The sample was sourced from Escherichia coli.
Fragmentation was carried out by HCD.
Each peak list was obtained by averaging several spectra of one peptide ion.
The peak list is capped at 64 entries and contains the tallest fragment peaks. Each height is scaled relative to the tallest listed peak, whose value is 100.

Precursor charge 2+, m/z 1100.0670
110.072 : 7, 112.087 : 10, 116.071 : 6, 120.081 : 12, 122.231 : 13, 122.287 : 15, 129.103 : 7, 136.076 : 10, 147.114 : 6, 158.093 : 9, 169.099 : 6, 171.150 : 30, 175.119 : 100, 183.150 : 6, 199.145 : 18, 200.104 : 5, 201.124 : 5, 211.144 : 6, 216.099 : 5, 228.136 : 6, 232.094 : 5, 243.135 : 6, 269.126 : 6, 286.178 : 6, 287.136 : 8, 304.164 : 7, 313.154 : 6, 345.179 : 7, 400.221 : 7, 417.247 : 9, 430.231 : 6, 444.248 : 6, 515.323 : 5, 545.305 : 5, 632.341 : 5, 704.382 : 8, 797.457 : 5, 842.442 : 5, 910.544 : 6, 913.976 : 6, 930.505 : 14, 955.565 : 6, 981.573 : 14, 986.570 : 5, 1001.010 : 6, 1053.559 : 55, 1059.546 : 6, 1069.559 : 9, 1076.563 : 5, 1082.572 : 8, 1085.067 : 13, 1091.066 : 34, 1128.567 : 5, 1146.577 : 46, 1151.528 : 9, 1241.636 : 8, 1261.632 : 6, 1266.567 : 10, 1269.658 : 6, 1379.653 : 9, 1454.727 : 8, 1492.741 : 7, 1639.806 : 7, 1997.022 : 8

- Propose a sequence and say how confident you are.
  VVSSGLFLIDSEANISGALER with a sodium ion in place of a proton (+21.982 Da); the site is not settled
How sure: confident

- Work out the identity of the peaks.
  175.119 -> y1, 304.164 -> y2, 417.247 -> y3, 545.305 -> y5, 632.341 -> y6, 930.505 -> y9, 1059.546 -> y10, 1146.577 -> y11, 913.976 -> y17++, 1001.010 -> y19++, 199.145 -> b2, 286.178 -> b3, 430.231 -> b5, 1053.559 -> b10, 1269.658 -> b12, 1454.727 -> b14, 158.093 -> y1-NH3, 287.136 -> y2-NH3, 400.221 -> y3-NH3, 842.442 -> y8-NH3, 1128.567 -> y11-H2O, 1266.567 -> y12-NH3, 1379.653 -> y13-NH3, 1492.741 -> y14-NH3, 1639.806 -> y15-NH3, 171.150 -> a2, 1241.636 -> a12, 1091.066 -> precursor-H2O++, 201.124 -> int IS, 216.099 -> int SGA, 228.136 -> int NI, 232.094 -> int SSG, 243.135 -> int LE, 345.179 -> int SSGL, 112.087 -> immonium R-NH3, 120.081 -> immonium F

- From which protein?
  Cation efflux system protein CusB (cusB, P77239), residues 377 to 397.

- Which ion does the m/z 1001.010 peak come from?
  The ion y19++ accounts for m/z 1001.010: the last 19 residues (SSGLFLIDSEANISGALER), charge 2+.

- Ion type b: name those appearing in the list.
  b2, b3, b5, b10, b12 and b14.

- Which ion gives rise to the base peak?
  What appears at m/z 175.119 is y1, namely the last residue (R), charge 1+.